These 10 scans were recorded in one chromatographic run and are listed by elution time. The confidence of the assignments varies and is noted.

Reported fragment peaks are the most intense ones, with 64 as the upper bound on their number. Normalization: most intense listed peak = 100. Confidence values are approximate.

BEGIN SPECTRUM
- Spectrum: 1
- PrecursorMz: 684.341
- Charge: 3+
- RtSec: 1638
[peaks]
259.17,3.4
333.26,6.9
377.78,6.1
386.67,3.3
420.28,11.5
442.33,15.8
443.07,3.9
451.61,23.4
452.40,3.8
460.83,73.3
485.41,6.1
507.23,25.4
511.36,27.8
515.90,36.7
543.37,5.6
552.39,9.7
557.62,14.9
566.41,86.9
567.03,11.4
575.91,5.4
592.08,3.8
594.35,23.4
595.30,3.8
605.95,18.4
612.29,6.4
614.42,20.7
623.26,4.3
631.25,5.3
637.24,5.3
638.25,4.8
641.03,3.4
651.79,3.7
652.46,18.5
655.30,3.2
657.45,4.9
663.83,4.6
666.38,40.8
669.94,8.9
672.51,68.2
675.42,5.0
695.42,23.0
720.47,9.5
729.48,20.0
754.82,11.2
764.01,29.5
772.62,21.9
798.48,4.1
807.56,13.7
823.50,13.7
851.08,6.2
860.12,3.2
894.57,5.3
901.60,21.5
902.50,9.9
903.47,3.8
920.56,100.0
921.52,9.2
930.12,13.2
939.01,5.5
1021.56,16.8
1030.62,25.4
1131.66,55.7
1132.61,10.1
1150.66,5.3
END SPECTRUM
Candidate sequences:
#1 (+229.16)-VGVEASEETPQTSSSSAR, 99%
PTMs: a TMT 6/10/11-plex tag on the N-terminus; Protein: GRB10-interacting GYF protein 2 (GIGYF2, Q6Y7W6); Order not shown by the fragments: V1-V3, A5-S6, S16-A17
Ion assignments: 333.26 (y3+) | 420.28 (y4+) | 460.83 (y9++) | 485.41 (b3+) | 507.23 (y5+) | 511.36 (y10++) | 515.90 (b8++) | 557.62 (b9-H2O++) | 566.41 (b9++) | 575.91 (y11++) | 594.35 (y6+) | 595.30 (y6+ iso1) | 605.95 (b10-H2O++) | 614.42 (b4+) | 657.45 (a5+) | 669.94 (b11-H2O++) | 695.42 (y7+) | 720.47 (b12-H2O++) | 729.48 (b12++) | 764.01 (b13-H2O++) | 772.62 (b6+) | 807.56 (b14-H2O++) | 823.50 (y8+) | 851.08 (b15-H2O++) | 860.12 (b15++) | 894.57 (b16-H2O++) | 901.60 (b7+) | 902.50 (b7+ iso1) | 920.56 (y9+) | 921.52 (y9+ iso1) | 930.12 (b17-H2O++) | 939.01 (b17++) | 1021.56 (y10+) | 1030.62 (b8+) | 1131.66 (b9+) | 1132.61 (b9+ iso1) | 1150.66 (y11+)

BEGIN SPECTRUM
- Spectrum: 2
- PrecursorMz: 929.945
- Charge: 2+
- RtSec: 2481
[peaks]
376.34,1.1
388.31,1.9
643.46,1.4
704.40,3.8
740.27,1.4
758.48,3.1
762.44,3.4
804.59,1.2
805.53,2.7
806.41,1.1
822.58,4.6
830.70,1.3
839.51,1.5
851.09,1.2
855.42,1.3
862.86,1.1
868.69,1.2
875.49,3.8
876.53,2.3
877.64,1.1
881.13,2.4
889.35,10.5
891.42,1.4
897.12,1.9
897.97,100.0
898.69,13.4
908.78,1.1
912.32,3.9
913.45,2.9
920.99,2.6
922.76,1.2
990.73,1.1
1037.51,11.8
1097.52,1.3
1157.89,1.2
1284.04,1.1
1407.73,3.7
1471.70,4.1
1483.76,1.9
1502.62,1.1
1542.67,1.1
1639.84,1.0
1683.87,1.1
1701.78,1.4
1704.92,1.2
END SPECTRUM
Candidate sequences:
#1 (+229.16)-SAPNYC(+57.02)DQM(+15.99)GNK(+229.16), 85%
PTMs: a TMT 6/10/11-plex tag on the N-terminus, carbamidomethylation on C6, oxidation on M9 and a TMT 6/10/11-plex tag on K12; Protein: Serine/threonine-protein phosphatase 5 (PPP5C, P53041); Specificity: one end was not made by the enzyme; Order not shown by the fragments: S1-A2, P3-Y5, C6-D7, Q8-N11
Ion assignments: 376.34 (y1+) | 388.31 (b2+) | 762.44 (b5+) | 805.53 (y5-NH3+) | 806.41 (y5-NH3+ iso1) | 822.58 (y5+) | 920.99 (precursor-H2O++) | 1037.51 (b7+) | 1471.70 (y10+)

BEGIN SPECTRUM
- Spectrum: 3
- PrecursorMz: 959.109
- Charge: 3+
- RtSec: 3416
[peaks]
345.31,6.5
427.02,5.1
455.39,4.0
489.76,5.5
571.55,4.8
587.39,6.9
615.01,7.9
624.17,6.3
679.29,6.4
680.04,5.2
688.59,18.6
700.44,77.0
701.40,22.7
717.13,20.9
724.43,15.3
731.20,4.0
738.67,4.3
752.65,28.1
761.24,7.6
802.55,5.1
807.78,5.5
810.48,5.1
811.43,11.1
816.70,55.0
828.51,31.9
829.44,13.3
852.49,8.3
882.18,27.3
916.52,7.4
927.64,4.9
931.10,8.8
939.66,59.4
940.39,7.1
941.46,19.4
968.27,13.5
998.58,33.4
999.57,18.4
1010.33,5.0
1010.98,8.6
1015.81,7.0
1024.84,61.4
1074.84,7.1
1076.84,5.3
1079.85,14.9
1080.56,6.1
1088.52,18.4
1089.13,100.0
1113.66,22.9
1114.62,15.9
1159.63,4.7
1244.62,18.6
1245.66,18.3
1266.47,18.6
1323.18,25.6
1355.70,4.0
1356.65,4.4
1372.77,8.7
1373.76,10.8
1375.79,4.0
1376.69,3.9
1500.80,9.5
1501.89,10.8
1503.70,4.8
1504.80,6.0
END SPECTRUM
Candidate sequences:
#1 (+229.16)-DNQHQGSYSEGAQMN(+0.98)GIQPEEIGR, 98%
PTMs: a TMT 6/10/11-plex tag on the N-terminus and deamidation on N15; Protein: General vesicular transport factor p115 (USO1, O60763); Order not shown by the fragments: D1-Q3, S9-E10, P19-R24
Ion assignments: 427.02 (b5++) | 455.39 (b6++) | 587.39 (b3+) | 688.59 (b10++) | 700.44 (y6+) | 701.40 (y6+ iso1) | 717.13 (b11++) | 724.43 (b4+) | 752.65 (b12++) | 810.48 (y7-H2O+) | 811.43 (y7-NH3+) | 816.70 (b13++) | 828.51 (y7+) | 829.44 (y7+ iso1) | 852.49 (b5+) | 882.18 (b14++) | 939.66 (b15++) | 940.39 (y17++) | 941.46 (y8+) | 968.27 (b16++) | 998.58 (y9+) | 999.57 (y9+ iso1) | 1024.84 (b17++) | 1076.84 (y20++) | 1088.52 (b18++) | 1113.66 (y10+) | 1114.62 (y10+ iso1) | 1159.63 (b8+) | 1244.62 (y11+) | 1245.66 (y11+ iso1) | 1266.47 (y23++ or b21++) | 1355.70 (y12-NH3+) | 1372.77 (y12+) | 1375.79 (b10+) | 1376.69 (b10+ iso1) | 1500.80 (y14+) | 1501.89 (y14+ iso1) | 1503.70 (b12+)

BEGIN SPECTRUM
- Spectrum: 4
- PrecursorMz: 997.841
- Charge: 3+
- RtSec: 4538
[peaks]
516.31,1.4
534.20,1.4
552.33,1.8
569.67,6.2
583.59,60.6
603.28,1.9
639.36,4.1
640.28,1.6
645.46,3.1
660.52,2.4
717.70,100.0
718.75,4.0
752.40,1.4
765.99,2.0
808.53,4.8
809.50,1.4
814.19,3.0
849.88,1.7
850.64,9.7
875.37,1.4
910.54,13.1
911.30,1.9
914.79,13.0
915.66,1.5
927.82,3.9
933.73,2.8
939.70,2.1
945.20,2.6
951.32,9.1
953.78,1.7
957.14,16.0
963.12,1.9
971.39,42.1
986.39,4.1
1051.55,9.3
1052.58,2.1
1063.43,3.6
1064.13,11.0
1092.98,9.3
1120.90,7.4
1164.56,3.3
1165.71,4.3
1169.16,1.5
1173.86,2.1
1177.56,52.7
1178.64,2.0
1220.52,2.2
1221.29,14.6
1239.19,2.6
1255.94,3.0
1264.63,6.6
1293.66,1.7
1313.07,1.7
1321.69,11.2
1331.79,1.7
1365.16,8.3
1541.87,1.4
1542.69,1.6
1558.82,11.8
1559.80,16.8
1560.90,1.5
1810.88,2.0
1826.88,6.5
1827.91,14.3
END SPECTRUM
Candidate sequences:
#1 (+229.16)-TGQEYK(+229.16)PGNPPAEIGQNISSNSSAS, 99%
PTMs: a TMT 6/10/11-plex tag on the N-terminus and a TMT 6/10/11-plex tag on K6; Protein: Bifunctional glutamate/proline--tRNA ligase (EPRS1, P07814); Specificity: one end was not made by the enzyme; Order not shown by the fragments: T1-E4, P7-G8, P11-A12, G15-N17, S20-S22, S23-S25
Ion assignments: 552.33 (y6+) | 583.59 (b6++) | 639.36 (y7+) | 640.28 (y7+ iso1) | 645.46 (b4+) | 660.52 (b8++) | 717.70 (b9++) | 752.40 (y8+) | 765.99 (b10++) | 808.53 (b5+) | 809.50 (b5+ iso1) | 914.79 (b13++) | 971.39 (b14++) | 1051.55 (y11+) | 1052.58 (y11+ iso1) | 1092.98 (y20++) | 1120.90 (b17++) | 1164.56 (y12+) | 1165.71 (b6+) | 1177.56 (b18++) | 1293.66 (y13+) | 1365.16 (b22++) | 1558.82 (y16+) | 1826.88 (y19+) | 1827.91 (b13+)

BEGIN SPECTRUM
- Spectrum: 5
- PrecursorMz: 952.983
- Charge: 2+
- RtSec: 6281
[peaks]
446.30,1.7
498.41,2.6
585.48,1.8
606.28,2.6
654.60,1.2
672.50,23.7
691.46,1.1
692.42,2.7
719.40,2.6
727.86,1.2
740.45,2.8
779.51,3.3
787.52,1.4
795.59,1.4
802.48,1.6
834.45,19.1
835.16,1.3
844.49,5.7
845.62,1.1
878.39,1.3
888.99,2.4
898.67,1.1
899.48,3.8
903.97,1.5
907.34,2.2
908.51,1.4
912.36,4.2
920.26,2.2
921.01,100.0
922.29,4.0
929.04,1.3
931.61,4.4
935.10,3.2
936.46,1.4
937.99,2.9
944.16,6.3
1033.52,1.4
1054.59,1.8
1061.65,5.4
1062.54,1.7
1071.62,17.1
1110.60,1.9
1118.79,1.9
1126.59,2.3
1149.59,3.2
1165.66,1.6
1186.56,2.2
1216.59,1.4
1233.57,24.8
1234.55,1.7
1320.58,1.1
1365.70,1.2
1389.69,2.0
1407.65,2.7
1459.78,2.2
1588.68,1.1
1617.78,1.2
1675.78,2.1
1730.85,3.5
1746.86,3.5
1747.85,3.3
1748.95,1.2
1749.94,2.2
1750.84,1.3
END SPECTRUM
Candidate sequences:
#1 (+229.16)-SEC(+57.02)LN(+0.98)NIGDSSPLIR, 99%
PTMs: a TMT 6/10/11-plex tag on the N-terminus, carbamidomethylation on C3 and deamidation on N5; Protein: Transportin-1 (TNPO1, Q92973); Order not shown by the fragments: S1-E2, N6-I7, G8-D9, P12-L13
Ion assignments: 498.41 (y4+) | 606.28 (b3+) | 672.50 (y6+) | 719.40 (b4+) | 834.45 (b5+) | 844.49 (y8+) | 845.62 (y8+ iso1) | 944.16 (precursor-H2O++) | 1061.65 (b7+) | 1062.54 (b7+ iso1) | 1071.62 (y10+) | 1186.56 (y11+) | 1233.57 (b9+) | 1234.55 (b9+ iso1) | 1389.69 (b11-H2O+) | 1407.65 (b11+) | 1459.78 (y13+) | 1617.78 (b13+) | 1730.85 (b14+)

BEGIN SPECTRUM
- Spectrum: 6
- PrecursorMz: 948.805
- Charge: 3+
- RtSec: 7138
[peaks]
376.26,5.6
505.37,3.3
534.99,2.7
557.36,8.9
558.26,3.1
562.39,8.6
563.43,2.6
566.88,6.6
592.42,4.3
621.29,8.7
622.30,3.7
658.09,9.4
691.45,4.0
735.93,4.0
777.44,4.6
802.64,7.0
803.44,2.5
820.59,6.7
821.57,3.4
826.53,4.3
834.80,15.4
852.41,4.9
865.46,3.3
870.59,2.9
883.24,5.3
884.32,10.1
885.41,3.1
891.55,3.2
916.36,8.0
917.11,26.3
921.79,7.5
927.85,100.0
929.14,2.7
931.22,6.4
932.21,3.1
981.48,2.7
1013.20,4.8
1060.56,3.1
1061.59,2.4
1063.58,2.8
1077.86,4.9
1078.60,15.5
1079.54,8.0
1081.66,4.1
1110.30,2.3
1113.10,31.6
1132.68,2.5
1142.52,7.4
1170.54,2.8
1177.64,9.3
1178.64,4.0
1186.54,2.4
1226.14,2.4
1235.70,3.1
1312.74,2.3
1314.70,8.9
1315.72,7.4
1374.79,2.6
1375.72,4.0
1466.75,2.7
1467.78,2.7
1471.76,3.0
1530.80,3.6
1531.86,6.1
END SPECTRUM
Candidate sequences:
#1 (+229.16)-M(+15.99)EN(+0.98)GVLGNALEGVHVEEEEGEK(+229.16), 95%
PTMs: a TMT 6/10/11-plex tag on the N-terminus, oxidation on M1, deamidation on N3 and a TMT 6/10/11-plex tag on K22; Protein: Nuclear autoantigenic sperm protein (NASP, P49321); Order not shown by the fragments: M1-N3, G4-V5, L6-A9, L10-E11, G12-V13
Ion assignments: 376.26 (y1+) | 505.37 (y2+) | 562.39 (y3+) | 563.43 (y3+ iso1) | 621.29 (b3+) | 622.30 (b3+ iso1) | 658.09 (y9++) | 691.45 (y4+) | 735.93 (y11++) | 777.44 (b5+) | 820.59 (y5+) | 821.57 (y5+ iso1) | 834.80 (b14++) | 884.32 (b15++) | 1013.20 (b17++) | 1060.56 (y7-H2O+) | 1078.60 (y7+) | 1079.54 (y7+ iso1) | 1132.68 (b9+) | 1177.64 (y8+) | 1178.64 (y8+ iso1) | 1314.70 (y9+) | 1315.72 (y9+ iso1) | 1374.79 (b11+) | 1530.80 (b13+)

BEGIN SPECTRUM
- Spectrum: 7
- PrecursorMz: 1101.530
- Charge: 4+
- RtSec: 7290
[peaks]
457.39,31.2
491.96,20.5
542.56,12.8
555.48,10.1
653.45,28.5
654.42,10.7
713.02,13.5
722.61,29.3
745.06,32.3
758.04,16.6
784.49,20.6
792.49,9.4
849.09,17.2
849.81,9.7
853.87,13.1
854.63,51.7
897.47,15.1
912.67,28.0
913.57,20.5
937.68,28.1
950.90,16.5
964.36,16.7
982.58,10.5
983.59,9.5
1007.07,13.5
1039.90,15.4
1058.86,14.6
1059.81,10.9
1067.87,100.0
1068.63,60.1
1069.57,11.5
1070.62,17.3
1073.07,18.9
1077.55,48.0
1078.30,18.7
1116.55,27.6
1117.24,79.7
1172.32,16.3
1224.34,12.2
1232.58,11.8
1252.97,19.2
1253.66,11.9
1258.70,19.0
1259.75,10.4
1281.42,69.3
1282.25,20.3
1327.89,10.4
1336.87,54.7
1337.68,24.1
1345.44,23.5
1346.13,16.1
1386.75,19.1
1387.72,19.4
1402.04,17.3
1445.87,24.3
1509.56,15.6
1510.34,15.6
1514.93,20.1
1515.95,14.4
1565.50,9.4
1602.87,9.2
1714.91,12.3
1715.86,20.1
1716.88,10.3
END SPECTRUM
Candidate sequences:
#1 (+229.16)-QVPVMQGTGMQGASIQGGSQPGGFS(+79.97)PGQNQVTPQDHEK(+229.16), 50%
#2 (+229.16)-QVPVMQGTGMQGAS(+79.97)IQGGSQPGGFSPGQNQVTPQDHEK(+229.16), 20%
#3 (+229.16)-QVPVMQGTGMQGASIQGGS(+79.97)QPGGFSPGQNQVTPQDHEK(+229.16), 10%
Too few site-determining ions to place the modification firmly.
Ion assignments (top candidate): 457.39 (b2+) | 491.96 (y6++) | 542.56 (y7++) | 653.45 (b4+) | 654.42 (b4+ iso1) | 713.02 (y10++) | 784.49 (b5+) | 854.63 (y22+++) | 897.47 (y23+++) | 912.67 (b6+) | 913.57 (b6+ iso1) | 937.68 (y14++) | 982.58 (y6+) | 1067.87 (y18-H3PO4++ or y17++) | 1070.62 (b8+) | 1224.34 (y20++) | 1252.97 (y21++) | 1258.70 (b10+) | 1259.75 (b10+ iso1) | 1281.42 (y22++) | 1345.44 (y23++) | 1386.75 (b11+) | 1387.72 (b11+ iso1) | 1402.04 (y24++) | 1509.56 (y27++) | 1514.93 (b13+) | 1515.95 (b13+ iso1) | 1714.91 (b15+)

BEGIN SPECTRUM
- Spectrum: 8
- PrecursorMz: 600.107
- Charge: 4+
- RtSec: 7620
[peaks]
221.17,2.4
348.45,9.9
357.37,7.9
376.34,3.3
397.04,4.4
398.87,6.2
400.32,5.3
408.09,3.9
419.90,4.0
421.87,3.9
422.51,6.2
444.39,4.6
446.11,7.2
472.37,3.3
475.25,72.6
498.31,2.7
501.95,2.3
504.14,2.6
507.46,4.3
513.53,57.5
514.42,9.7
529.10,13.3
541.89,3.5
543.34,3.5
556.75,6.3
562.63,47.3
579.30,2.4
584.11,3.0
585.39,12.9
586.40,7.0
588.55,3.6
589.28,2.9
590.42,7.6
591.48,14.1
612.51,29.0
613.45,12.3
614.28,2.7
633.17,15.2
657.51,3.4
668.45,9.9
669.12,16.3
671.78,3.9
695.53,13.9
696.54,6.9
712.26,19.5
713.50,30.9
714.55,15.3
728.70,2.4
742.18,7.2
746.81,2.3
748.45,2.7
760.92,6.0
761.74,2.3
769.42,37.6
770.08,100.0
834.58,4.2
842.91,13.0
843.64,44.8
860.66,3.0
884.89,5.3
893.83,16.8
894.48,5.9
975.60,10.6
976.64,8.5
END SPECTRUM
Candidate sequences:
#1 (+229.16)-VALVTFN(+0.98)SAAHNK(+229.16)PSLIR, 90%
#2 (+229.16)-VALVTFNSAAHN(+0.98)K(+229.16)PSLIR, 5%
Too few site-determining ions to place the modification firmly.
PTMs: a TMT 6/10/11-plex tag on the N-terminus, deamidation on N7 and a TMT 6/10/11-plex tag on K13; Protein: Cullin-associated NEDD8-dissociated protein 1 (CAND1, Q86VP6); Order not shown by the fragments: V1-A2, L3-V4, A10-H11, N12-K13, P14-R18
Ion assignments (top candidate): 400.32 (b2+) | 475.25 (y11+++) | 513.53 (y12+++ or b3+) | 529.10 (y7++) | 562.63 (y13+++) | 585.39 (y5+) | 612.51 (b4+) | 613.45 (b4+ iso1) | 633.17 (y9++) | 668.45 (y10++) | 695.53 (b5-H2O+) | 696.54 (b5-H2O+ iso1) | 712.26 (y11++) | 713.50 (b5+) | 714.55 (b5+ iso1) | 769.42 (y12++) | 842.91 (y13++) | 860.66 (b6+) | 893.83 (y14++) | 975.60 (b7+)

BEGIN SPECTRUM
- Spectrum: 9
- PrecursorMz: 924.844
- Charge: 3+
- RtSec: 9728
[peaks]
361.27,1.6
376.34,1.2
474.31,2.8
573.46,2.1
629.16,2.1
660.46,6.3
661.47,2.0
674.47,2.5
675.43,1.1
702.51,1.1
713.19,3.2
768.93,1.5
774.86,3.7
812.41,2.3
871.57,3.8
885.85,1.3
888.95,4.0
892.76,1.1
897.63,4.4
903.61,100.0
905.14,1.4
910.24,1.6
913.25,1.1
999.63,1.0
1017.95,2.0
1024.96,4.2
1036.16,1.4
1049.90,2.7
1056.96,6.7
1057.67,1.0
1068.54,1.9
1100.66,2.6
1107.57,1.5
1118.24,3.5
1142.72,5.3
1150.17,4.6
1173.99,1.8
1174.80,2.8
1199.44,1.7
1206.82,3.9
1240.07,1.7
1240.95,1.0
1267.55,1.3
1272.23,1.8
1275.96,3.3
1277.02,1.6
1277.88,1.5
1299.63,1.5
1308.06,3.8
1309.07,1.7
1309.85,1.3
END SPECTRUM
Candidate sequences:
#1 (+229.16)-MIVTPQSN(+0.98)RPVM(+15.99)GIVQDTLTAVR, 35%
#2 (+229.16)-MIVTPQSNRPVM(+15.99)GIVQDTLTAVR with an M+1 precursor, 25%
#3 (+229.16)-MIVTPQ(+0.98)SNRPVM(+15.99)GIVQDTLTAVR, 15%
#4 (+229.16)-MIVTPQSNRPVM(+15.99)GIVQ(+0.98)DTLTAVR, 10%
The extra dalton could be deamidation or an isotope peak.
Protein: DNA-directed RNA polymerase II subunit RPB1 (POLR2A, P24928)
Ion assignments (top candidate): 474.31 (b2+) | 573.46 (b3+) | 674.47 (b4+) | 675.43 (b4+ iso1) | 871.57 (a6+) | 903.61 (y8+) | 1056.96 (b17++) | 1100.66 (y20++) | 1150.17 (y21++) | 1206.82 (y22++)

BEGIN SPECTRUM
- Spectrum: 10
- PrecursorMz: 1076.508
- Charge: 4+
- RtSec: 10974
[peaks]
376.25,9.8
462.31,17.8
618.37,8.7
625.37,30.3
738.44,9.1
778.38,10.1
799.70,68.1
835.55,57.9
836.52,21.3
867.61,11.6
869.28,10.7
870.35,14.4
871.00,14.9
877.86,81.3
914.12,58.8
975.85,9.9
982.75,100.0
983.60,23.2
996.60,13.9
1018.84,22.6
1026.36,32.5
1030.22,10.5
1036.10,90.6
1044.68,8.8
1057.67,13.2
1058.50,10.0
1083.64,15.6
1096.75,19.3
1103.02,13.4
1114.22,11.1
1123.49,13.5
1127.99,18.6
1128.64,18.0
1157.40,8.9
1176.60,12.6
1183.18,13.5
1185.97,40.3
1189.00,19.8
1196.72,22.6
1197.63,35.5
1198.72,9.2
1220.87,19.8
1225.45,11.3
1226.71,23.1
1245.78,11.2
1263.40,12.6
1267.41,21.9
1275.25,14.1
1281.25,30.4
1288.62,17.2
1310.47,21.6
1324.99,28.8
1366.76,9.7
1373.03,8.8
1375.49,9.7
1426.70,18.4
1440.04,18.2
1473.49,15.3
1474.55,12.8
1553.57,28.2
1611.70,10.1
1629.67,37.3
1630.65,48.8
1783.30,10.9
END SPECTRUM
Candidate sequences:
#1 (+229.16)-TSPLTSPTNC(+57.02)SHGGLSPSMLDYDTENLNSEEIYSSLR with an M+1 precursor, 95%
PTMs: a TMT 6/10/11-plex tag on the N-terminus and carbamidomethylation on C10; Order not shown by the fragments: T1-P3, L4-N9, S11-L15, P17-L20, D23-E25, S29-E30, S34-R37
Ion assignments: 462.31 (y4+) | 625.37 (y5+) | 738.44 (y6+) | 867.61 (y7+) | 870.35 (b15++) | 914.12 (b16++) | 996.60 (y8+ or b8-H2O+) | 1083.64 (y9+) | 1127.99 (b20++) | 1128.64 (b9+) | 1176.60 (b21-H2O++) | 1185.97 (b21++) | 1197.63 (y10+) | 1198.72 (y10+ iso1) | 1263.40 (y34+++) | 1267.41 (b22++) | 1288.62 (b10+) | 1310.47 (y11+) | 1324.99 (b23++ or y36+++) | 1375.49 (b11+ or b24++) | 1440.04 (b25++) | 1553.57 (y13+ or b27++) | 1783.30 (b31++)

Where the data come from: The biological source of the sample is Homo sapiens. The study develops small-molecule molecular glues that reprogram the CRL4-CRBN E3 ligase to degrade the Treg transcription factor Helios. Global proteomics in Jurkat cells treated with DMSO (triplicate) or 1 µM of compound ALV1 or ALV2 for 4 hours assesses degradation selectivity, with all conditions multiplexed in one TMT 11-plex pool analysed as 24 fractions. Sample conditions: run type: fraction series; strain: Jurkat; material: cells; health: T-cell acute lymphoblastic leukemia cell line; time: 4 hours; tmt channels: vehicle (DMSO) x3, ALV1 1 µM, ALV2 1 µM; fraction: 14. Protein cleavage by trypsin. The instrument was Orbitrap Fusion Lumos, and the fragmentation method was CID. Fragments were measured at unit resolution, so match them within 0.5 m/z.